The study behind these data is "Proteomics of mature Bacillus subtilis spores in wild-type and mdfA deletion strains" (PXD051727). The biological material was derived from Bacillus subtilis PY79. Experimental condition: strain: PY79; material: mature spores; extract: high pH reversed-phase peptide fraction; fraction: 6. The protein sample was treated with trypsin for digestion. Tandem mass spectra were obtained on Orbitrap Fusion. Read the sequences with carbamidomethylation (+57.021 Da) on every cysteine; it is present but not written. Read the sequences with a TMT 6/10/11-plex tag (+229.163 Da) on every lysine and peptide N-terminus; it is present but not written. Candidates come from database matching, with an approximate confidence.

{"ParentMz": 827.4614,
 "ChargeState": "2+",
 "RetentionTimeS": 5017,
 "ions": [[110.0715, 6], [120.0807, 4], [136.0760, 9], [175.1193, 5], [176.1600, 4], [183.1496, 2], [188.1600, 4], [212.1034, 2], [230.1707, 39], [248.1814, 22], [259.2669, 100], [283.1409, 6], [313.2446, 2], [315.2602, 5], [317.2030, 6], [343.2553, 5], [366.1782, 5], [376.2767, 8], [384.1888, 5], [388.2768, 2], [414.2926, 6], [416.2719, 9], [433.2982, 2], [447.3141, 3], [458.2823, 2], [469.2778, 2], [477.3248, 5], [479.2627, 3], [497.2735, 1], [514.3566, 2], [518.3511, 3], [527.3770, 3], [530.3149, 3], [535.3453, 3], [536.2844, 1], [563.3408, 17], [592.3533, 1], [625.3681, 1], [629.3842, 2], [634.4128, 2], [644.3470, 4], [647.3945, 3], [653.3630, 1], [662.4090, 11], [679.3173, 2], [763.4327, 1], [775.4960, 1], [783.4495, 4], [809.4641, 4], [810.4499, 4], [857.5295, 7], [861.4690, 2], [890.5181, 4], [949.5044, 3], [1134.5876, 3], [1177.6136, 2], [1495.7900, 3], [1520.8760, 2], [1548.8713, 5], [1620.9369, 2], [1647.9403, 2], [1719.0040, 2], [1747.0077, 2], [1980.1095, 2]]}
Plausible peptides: {"IALFCDIDTK": "very likely, 90%"}
Precursor error: -7.9 ppm
Intensity explained: 21%
Backbone bonds with an ion: 7 of 9
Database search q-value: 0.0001
Residues the ladder does not order: F4-D6
Labelled peaks: [(376.2767, "y1 +K"), (477.3248, "y2 +T"), (592.3533, "y3 +D"), (343.2553, "b1 +I"), (414.2926, "b2 +A"), (527.3770, "b3 +L"), (949.5044, "b6 +FCD"), (1177.6136, "b8 +ID"), (315.2602, "a1"), (120.0807, "Imm-F"), (230.1707, "intact tag")]